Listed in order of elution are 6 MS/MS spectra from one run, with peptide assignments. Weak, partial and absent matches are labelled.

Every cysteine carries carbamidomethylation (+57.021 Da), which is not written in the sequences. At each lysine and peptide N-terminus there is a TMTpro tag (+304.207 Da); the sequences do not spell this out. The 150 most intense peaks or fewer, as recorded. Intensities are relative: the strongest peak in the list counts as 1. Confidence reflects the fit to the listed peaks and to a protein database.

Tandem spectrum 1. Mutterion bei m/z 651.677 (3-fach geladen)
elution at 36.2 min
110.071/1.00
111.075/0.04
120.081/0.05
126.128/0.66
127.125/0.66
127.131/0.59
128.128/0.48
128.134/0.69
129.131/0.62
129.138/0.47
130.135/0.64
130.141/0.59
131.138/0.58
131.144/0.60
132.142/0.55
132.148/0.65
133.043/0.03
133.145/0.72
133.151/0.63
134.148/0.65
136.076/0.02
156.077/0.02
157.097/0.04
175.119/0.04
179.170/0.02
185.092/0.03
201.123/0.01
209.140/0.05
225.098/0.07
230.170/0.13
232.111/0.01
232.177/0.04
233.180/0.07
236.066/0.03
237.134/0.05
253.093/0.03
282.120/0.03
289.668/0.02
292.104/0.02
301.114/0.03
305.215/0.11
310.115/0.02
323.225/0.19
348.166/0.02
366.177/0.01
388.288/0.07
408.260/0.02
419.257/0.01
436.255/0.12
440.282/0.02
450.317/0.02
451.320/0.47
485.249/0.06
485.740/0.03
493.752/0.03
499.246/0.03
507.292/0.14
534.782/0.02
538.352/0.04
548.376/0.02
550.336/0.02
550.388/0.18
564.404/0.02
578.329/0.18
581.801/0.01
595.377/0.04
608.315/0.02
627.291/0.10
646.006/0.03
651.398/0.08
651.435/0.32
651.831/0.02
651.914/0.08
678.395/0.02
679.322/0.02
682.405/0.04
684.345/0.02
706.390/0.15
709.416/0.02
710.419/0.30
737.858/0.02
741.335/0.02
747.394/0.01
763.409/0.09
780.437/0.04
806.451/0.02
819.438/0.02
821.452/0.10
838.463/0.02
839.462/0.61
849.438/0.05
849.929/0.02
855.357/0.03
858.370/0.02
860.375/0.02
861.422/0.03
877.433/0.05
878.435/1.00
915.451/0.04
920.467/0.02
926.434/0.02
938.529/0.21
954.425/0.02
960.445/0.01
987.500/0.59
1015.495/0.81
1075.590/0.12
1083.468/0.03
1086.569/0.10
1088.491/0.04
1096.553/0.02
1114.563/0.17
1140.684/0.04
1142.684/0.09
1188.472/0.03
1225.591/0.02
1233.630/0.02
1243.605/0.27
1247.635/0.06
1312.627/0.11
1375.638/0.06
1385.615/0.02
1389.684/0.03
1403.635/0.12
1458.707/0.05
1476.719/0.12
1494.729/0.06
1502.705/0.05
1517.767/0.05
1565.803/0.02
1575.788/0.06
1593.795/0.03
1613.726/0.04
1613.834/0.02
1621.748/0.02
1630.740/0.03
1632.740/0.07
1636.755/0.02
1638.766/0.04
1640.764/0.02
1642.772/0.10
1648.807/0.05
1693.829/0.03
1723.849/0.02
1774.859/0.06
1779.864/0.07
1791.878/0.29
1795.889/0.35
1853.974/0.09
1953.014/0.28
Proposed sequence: MAAQGDHVECVK, probability 99%
Modified residues: only the fixed ones
Chemical formula: C70[13C]14H139N19[15N]4O25S2
Cleavages seen: 11 of 11
Neutral mass: 1952.009 Da
Assigned peaks: 110.071 [H immonium] | 111.075 [H immonium M+1] | 126.128 [reporter ion] | 127.125 [reporter ion] | 127.131 [reporter ion] | 128.128 [reporter ion] | 128.134 [reporter ion] | 129.131 [reporter ion] | 129.138 [reporter ion] | 130.135 [reporter ion] | 130.141 [reporter ion] | 131.138 [reporter ion] | 131.144 [reporter ion] | 132.142 [reporter ion] | 132.148 [reporter ion] | 133.043 [C(cam) immonium] | 133.145 [reporter ion] | 133.151 [reporter ion] | 134.148 [reporter ion] | 209.140 [HV-CO internal] | 225.098 [DH-CO internal] | 237.134 [HV internal] | 253.093 [DH internal] | 301.114 [QGD internal] | 305.215 [intact tag] | 310.115 [GDH internal] | 348.166 [HVE-H2O internal] | 366.177 [HVE internal] | 408.260 [a1] | 436.255 [b1] | 451.320 [y1] | 499.246 [b7-H2O 2+] | 507.292 [b2] | 550.336 [a3] | 550.388 [y2] | 578.329 [b3] | 646.006 [p-NH3 3+] | 678.395 [a4] | 706.390 [b4] | 710.419 [y3] | 763.409 [b5] | 821.452 [y4-H2O] | 839.462 [y4] | 878.435 [b6] | 938.529 [y5] | 987.500 [a7] | 1015.495 [b7] | 1075.590 [y6] | 1086.569 [a8] | 1096.553 [b8-H2O] | 1114.563 [b8] | 1225.591 [b9-H2O] | 1243.605 [b9] | 1247.635 [y8] | 1375.638 [a10] | 1385.615 [b10-H2O] | 1403.635 [b10] | 1502.705 [b11] | 1517.767 [y11] | 1953.014 [p]

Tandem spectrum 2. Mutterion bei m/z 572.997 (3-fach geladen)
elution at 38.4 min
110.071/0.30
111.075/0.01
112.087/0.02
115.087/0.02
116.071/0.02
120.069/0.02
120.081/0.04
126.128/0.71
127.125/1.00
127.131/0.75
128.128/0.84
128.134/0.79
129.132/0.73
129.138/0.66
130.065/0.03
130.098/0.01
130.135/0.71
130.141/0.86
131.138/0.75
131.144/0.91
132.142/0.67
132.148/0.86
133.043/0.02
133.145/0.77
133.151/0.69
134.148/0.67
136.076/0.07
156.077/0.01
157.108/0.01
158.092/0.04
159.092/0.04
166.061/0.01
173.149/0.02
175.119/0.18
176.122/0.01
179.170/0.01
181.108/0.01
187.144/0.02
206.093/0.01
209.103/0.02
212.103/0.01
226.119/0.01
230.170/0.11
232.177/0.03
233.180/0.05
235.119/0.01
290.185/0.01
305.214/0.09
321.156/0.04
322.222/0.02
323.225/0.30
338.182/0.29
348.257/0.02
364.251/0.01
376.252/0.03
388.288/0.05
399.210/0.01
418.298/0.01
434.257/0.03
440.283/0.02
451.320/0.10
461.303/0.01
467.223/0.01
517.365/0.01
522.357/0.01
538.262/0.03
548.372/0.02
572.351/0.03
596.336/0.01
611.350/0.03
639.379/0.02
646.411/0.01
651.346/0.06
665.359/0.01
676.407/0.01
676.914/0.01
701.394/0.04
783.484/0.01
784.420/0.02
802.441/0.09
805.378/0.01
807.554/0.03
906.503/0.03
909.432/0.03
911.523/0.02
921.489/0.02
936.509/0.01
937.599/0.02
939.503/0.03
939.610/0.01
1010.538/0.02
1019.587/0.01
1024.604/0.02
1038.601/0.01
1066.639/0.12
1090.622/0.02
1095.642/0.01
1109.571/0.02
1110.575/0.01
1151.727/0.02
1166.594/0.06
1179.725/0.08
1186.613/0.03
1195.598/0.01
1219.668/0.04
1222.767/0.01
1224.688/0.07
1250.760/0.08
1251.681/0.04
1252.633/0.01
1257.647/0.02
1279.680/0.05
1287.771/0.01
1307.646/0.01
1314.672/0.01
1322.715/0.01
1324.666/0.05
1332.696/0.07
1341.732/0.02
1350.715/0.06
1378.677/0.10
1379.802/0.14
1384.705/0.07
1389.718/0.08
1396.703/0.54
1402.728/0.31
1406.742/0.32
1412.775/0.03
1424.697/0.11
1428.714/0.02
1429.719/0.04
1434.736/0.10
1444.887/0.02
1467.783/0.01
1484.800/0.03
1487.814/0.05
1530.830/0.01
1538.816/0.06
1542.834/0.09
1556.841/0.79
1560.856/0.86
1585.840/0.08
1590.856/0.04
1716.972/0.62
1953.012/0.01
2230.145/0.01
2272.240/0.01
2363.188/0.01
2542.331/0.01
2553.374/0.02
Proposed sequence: AKEEIAEYR, probability 99%
Modified residues: only the fixed ones
Chemical formula: C64[13C]14H127N15[15N]4O23
Cleavages seen: 8 of 8
Taxon: Rattus norvegicus
Neutral mass: 1715.969 Da
Assigned peaks: 112.087 [R-NH3 immonium] | 126.128 [reporter ion] | 127.125 [reporter ion] | 127.131 [reporter ion] | 128.128 [reporter ion] | 128.134 [reporter ion] | 129.132 [reporter ion] | 129.138 [reporter ion] | 130.135 [reporter ion] | 130.141 [reporter ion] | 131.138 [reporter ion] | 131.144 [reporter ion] | 132.142 [reporter ion] | 132.148 [reporter ion] | 133.145 [reporter ion] | 133.151 [reporter ion] | 134.148 [reporter ion] | 136.076 [Y immonium] | 157.108 [y1-H2O] | 158.092 [y1-NH3] | 175.119 [y1] | 176.122 [y1 M+1] | 305.214 [intact tag] | 321.156 [y2-NH3] | 338.182 [y2] | 348.257 [a1] | 376.252 [b1] | 467.223 [y3] | 538.262 [y4] | 651.346 [y5] | 909.432 [y7] | 937.599 [b3] | 1066.639 [b4] | 1151.727 [a5] | 1179.725 [b5] | 1222.767 [a6] | 1250.760 [b6] | 1341.732 [y8] | 1379.802 [b7] | 1716.972 [p]

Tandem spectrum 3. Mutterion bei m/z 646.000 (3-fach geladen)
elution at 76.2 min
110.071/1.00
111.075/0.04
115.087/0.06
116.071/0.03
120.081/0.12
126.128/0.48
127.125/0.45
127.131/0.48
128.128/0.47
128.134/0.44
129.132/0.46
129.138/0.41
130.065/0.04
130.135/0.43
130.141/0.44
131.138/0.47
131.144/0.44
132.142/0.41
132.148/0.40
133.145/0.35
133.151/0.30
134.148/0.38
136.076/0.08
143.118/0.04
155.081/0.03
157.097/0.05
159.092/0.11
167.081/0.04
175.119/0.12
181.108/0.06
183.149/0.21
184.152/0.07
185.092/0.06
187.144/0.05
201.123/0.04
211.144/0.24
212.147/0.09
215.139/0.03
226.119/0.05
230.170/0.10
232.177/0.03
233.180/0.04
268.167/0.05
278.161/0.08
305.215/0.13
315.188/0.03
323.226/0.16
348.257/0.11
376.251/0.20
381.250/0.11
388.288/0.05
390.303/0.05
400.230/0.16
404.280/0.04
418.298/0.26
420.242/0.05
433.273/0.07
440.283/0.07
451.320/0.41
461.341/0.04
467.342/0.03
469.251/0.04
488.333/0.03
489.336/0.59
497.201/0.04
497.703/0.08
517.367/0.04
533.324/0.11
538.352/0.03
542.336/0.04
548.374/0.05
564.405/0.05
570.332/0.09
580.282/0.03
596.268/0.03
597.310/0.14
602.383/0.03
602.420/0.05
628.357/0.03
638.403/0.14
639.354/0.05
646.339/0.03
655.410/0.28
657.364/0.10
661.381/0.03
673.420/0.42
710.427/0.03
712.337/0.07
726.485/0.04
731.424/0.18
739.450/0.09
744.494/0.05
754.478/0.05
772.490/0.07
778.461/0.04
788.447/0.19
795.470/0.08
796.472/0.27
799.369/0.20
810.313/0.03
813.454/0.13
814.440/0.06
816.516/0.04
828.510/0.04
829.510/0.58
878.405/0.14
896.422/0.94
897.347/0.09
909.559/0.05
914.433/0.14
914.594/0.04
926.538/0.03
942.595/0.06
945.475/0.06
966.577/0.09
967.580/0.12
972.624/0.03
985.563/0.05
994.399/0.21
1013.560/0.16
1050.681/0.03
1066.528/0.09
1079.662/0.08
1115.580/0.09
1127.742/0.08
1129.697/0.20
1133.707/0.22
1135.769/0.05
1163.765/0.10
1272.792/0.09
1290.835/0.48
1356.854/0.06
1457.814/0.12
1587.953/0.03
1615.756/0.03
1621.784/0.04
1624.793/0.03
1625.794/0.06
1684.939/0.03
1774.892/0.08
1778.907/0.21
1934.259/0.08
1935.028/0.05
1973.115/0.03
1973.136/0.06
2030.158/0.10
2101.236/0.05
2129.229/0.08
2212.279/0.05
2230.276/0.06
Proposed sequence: ALPSVGLPSDQS(+79.97)PQR, probability 95%
Modified residues: phosphorylation on S12
Chemical formula: C74[13C]7H136N21[15N]2O29P
Cleavages seen: 10 of 14
Taxon: Rattus norvegicus
Neutral mass: 1934.978 Da
Assigned peaks: 126.128 [reporter ion] | 127.125 [reporter ion] | 127.131 [reporter ion] | 128.128 [reporter ion] | 128.134 [reporter ion] | 129.132 [reporter ion] | 129.138 [reporter ion] | 130.135 [reporter ion] | 130.141 [reporter ion] | 131.138 [reporter ion] | 131.144 [reporter ion] | 132.142 [reporter ion] | 132.148 [reporter ion] | 133.145 [reporter ion] | 133.151 [reporter ion] | 134.148 [reporter ion] | 175.119 [y1] | 268.167 [GLP internal] | 305.215 [intact tag] | 348.257 [a1] | 376.251 [b1] | 400.230 [y3] | 461.341 [a2] | 469.251 [y4-H3PO4] | 489.336 [b2] | 497.703 [y8 2+] | 597.310 [y5-H3PO4] | 655.410 [b4-H2O] | 673.420 [b4] | 712.337 [y6-H3PO4] | 744.494 [a5] | 754.478 [b5-H2O] | 772.490 [b5] | 799.369 [y7-H3PO4] | 810.313 [y6] | 829.510 [b6] | 896.422 [y8-H3PO4] | 897.347 [y7] | 914.594 [a7] | 942.595 [b7] | 994.399 [y8] | 1066.528 [y10-H3PO4]

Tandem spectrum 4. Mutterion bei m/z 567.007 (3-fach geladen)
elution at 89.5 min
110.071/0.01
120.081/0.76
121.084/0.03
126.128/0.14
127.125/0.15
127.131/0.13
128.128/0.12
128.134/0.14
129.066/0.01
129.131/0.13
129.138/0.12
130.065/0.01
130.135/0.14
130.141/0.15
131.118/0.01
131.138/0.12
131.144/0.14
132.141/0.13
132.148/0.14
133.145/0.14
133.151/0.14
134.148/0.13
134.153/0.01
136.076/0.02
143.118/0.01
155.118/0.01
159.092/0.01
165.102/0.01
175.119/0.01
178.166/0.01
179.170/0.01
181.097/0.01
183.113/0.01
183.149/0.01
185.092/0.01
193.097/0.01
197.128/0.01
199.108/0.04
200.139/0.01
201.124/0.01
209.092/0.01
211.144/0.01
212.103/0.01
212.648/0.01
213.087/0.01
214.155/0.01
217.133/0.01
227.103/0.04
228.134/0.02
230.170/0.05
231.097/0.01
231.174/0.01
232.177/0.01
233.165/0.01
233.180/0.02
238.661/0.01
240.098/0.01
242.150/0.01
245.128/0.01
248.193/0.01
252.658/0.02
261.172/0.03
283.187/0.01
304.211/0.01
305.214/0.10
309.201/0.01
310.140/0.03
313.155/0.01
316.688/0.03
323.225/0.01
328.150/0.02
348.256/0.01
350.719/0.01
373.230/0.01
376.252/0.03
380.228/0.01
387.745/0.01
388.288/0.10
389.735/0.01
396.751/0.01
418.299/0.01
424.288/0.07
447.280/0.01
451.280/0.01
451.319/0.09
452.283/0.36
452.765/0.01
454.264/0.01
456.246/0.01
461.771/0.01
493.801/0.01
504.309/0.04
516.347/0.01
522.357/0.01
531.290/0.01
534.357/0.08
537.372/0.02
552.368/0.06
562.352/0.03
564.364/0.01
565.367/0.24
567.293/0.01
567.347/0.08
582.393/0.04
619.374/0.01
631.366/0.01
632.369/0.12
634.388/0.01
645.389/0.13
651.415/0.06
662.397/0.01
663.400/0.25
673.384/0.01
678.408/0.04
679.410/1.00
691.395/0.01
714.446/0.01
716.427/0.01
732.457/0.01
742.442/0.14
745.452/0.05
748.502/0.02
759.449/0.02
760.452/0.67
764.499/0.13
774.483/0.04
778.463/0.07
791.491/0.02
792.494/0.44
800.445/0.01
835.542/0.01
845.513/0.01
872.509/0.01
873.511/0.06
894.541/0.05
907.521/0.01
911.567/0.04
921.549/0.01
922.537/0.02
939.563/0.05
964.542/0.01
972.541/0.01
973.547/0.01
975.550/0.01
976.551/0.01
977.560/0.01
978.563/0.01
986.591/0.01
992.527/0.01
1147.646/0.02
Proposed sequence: FINLFPET(-18.01)K, probability 50% / FINLFPE(-18.01)TK, probability 40%
Localization is not certain.
Taxon: Rattus norvegicus
Neutral mass: 1697.999 Da
Assigned peaks, assuming the first: 120.081 [F immonium] | 121.084 [F immonium M+1] | 126.128 [reporter ion] | 127.125 [reporter ion] | 127.131 [reporter ion] | 128.128 [reporter ion] | 128.134 [reporter ion] | 129.131 [reporter ion] | 129.138 [reporter ion] | 130.135 [reporter ion] | 130.141 [reporter ion] | 131.138 [reporter ion] | 131.144 [reporter ion] | 132.141 [reporter ion] | 132.148 [reporter ion] | 133.145 [reporter ion] | 133.151 [reporter ion] | 134.148 [reporter ion] | 134.153 [reporter ion] | 185.092 [ET(-18.01)-CO internal] | 199.108 [PE-CO internal] | 200.139 [IN-CO internal] | 209.092 [PE-H2O internal] | 213.087 [ET(-18.01) internal] | 217.133 [FP-CO internal] | 227.103 [PE internal] | 228.134 [IN internal] | 245.128 [FP internal] | 305.214 [intact tag] | 310.140 [PET(-18.01) internal] | 424.288 [a1] | 451.319 [y1] | 452.283 [b1] | 454.264 [y5 2+] | 516.347 [y2-H2O] | 534.357 [y2] | 537.372 [a2] | 565.367 [b2] | 645.389 [y3-H2O] | 651.415 [a3] | 663.400 [y3] | 679.410 [b3] | 742.442 [y4-H2O] | 760.452 [y4] | 764.499 [a4] | 774.483 [b4-H2O] | 792.494 [b4] | 907.521 [y5] | 911.567 [a5] | 921.549 [b5-H2O] | 922.537 [b5-NH3] | 939.563 [b5] | 1147.646 [b7-H2O]

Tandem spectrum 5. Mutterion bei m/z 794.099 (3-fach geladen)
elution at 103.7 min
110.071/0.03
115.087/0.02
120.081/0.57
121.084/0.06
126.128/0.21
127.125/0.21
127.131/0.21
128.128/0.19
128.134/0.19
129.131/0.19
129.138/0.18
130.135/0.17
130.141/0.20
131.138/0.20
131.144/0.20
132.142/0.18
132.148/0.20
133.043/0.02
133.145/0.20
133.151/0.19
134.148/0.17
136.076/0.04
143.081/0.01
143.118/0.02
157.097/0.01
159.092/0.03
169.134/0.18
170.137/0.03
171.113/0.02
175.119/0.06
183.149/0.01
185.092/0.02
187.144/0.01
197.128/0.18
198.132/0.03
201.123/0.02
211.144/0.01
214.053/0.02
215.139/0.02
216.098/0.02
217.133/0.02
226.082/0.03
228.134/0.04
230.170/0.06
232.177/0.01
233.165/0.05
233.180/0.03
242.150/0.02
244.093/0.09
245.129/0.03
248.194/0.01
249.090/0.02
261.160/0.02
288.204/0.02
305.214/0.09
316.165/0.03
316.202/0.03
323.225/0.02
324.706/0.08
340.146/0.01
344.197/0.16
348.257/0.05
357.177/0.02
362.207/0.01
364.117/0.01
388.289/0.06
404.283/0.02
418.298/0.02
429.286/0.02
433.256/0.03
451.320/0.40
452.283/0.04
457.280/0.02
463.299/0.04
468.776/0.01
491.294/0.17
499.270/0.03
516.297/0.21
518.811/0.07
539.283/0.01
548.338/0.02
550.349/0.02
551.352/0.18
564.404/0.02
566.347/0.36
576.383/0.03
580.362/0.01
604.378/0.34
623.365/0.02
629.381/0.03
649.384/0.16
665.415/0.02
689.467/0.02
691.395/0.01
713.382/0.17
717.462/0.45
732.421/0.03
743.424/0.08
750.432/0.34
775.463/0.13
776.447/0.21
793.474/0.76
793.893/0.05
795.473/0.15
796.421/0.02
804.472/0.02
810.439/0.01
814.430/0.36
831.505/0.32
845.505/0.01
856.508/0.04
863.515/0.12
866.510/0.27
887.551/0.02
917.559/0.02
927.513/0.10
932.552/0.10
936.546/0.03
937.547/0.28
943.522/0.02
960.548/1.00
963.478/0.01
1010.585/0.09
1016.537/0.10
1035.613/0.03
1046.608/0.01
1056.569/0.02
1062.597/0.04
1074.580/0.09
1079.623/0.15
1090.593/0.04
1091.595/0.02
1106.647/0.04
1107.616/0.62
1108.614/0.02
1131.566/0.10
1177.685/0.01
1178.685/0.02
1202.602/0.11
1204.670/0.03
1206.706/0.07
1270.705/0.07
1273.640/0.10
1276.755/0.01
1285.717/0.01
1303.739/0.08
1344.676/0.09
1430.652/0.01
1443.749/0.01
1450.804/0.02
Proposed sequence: FVPFAAVAAAN(+0.98)CINIPLMR, probability 99%
Modified residues: deamidation on N11
Chemical formula: C103[13C]7H175N25[15N]2O27S2
Cleavages seen: 14 of 18
Neutral mass: 2379.275 Da
Assigned peaks: 120.081 [F immonium] | 121.084 [F immonium M+1] | 126.128 [reporter ion] | 127.125 [reporter ion] | 127.131 [reporter ion] | 128.128 [reporter ion] | 128.134 [reporter ion] | 129.131 [reporter ion] | 129.138 [reporter ion] | 130.135 [reporter ion] | 130.141 [reporter ion] | 131.138 [reporter ion] | 131.144 [reporter ion] | 132.142 [reporter ion] | 132.148 [reporter ion] | 133.043 [C(cam) immonium] | 133.145 [reporter ion] | 133.151 [reporter ion] | 134.148 [reporter ion] | 175.119 [y1] | 242.150 [AAV internal] | 305.214 [intact tag] | 316.165 [PFA internal] | 344.197 [VPF internal] | 452.283 [b1] | 499.270 [y4-NH3] | 516.297 [y4] | 551.352 [b2] | 629.381 [y5] | 743.424 [y6] | 856.508 [y7] | 866.510 [b5] | 937.547 [b6] | 1016.537 [y8] | 1131.566 [y9] | 1178.685 [b9] | 1202.602 [y10] | 1273.640 [y11] | 1344.676 [y12] | 1443.749 [y13]

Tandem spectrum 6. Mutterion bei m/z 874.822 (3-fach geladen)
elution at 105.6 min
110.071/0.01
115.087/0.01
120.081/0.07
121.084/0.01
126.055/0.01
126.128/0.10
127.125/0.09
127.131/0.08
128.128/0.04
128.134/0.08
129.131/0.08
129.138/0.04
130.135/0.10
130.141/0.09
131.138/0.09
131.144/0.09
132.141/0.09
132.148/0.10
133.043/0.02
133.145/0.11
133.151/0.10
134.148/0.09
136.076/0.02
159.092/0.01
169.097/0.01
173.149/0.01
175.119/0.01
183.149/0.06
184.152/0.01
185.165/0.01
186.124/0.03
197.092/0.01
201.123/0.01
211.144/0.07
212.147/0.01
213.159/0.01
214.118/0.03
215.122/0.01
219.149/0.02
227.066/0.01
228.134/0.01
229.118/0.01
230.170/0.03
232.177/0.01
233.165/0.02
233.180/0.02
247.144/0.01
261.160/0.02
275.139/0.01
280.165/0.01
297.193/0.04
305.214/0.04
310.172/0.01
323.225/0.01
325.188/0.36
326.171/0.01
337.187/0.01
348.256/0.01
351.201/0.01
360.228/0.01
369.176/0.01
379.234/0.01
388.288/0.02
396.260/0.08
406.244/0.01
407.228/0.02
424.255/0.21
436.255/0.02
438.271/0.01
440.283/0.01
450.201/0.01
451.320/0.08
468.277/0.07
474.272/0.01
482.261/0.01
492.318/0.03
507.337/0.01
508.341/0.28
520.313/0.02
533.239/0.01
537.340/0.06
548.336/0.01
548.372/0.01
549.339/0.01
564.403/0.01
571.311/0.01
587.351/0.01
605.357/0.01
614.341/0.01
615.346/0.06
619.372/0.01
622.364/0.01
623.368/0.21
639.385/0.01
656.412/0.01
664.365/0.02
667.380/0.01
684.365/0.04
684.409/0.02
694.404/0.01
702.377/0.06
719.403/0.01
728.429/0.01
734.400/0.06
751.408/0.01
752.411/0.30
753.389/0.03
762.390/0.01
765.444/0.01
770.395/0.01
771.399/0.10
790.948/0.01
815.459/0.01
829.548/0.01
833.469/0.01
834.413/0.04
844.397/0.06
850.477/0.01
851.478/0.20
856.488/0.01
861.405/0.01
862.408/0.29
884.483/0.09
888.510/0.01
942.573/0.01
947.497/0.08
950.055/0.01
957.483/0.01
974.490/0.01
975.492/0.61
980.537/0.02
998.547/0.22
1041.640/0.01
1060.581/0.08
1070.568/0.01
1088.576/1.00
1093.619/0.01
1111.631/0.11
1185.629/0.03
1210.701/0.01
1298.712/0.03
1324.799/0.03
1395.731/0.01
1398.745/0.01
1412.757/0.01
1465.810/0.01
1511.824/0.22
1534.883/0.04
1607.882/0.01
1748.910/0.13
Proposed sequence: YFSCLIPLNVLFVEDGK, probability 99%
Modified residues: only the fixed ones
Chemical formula: C111[13C]14H194N22[15N]4O32S
Cleavages seen: 16 of 16
Taxon: Rattus norvegicus
Neutral mass: 2621.444 Da
Assigned peaks: 120.081 [F immonium] | 121.084 [F immonium M+1] | 126.128 [reporter ion] | 127.125 [reporter ion] | 127.131 [reporter ion] | 128.128 [reporter ion] | 128.134 [reporter ion] | 129.131 [reporter ion] | 129.138 [reporter ion] | 130.135 [reporter ion] | 130.141 [reporter ion] | 131.138 [reporter ion] | 131.144 [reporter ion] | 132.141 [reporter ion] | 132.148 [reporter ion] | 133.043 [C(cam) immonium] | 133.145 [reporter ion] | 133.151 [reporter ion] | 134.148 [reporter ion] | 136.076 [Y immonium] | 183.149 [IP-CO internal] | 184.152 [IP-CO internal M+1] | 185.165 [VL-CO internal] | 186.124 [NV-CO internal] | 201.123 [VE-CO internal] | 211.144 [IP internal] | 212.147 [IP internal M+1] | 213.159 [VL internal] | 214.118 [NV internal] | 215.122 [NV internal M+1] | 219.149 [FV-CO internal] | 228.134 [LN internal] | 229.118 [VE internal] | 233.165 [LF-CO internal] | 247.144 [FV internal] | 261.160 [LF internal] | 305.214 [intact tag] | 325.188 [PLN internal] | 360.228 [VLF internal] | 424.255 [PLNV internal] | 438.271 [IPLN internal] | 440.283 [a1] | 451.320 [y1] | 468.277 [b1] | 474.272 [NVLF internal] | 508.341 [y2] | 537.340 [PLNVL internal] | 587.351 [a2] | 605.357 [y3-H2O] | 615.346 [b2] | 623.368 [y3] | 684.365 [b3-H2O] | 684.409 [PLNVLF internal] | 702.377 [b3] | 734.400 [y4-H2O] | 752.411 [y4] | 833.469 [y5-H2O] | 834.413 [a4] | 844.397 [b4-H2O] | 851.478 [y5] | 862.408 [b4] | 947.497 [a5] | 957.483 [b5-H2O] | 975.492 [b5] | 980.537 [y6-H2O] | 998.547 [y6] | 1060.581 [a6] | 1070.568 [b6-H2O] | 1088.576 [b6] | 1093.619 [y7-H2O] | 1111.631 [y7] | 1185.629 [b7] | 1210.701 [y8] | 1298.712 [b8] | 1395.731 [b9-NH3] | 1412.757 [b9] | 1511.824 [b10] | 1534.883 [y11] | 1607.882 [b11-NH3]

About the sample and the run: This one is from Rattus norvegicus. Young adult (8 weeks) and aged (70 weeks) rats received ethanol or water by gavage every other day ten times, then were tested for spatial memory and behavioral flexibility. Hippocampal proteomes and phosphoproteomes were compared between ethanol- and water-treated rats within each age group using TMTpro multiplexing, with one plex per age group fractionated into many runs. Sample details: material: hippocampus; time: young adult (8 weeks old at start); tmt mix: ethanol gavage and water gavage rats; fraction: 22. The protease used was trypsin. Data were collected on Q Exactive HF.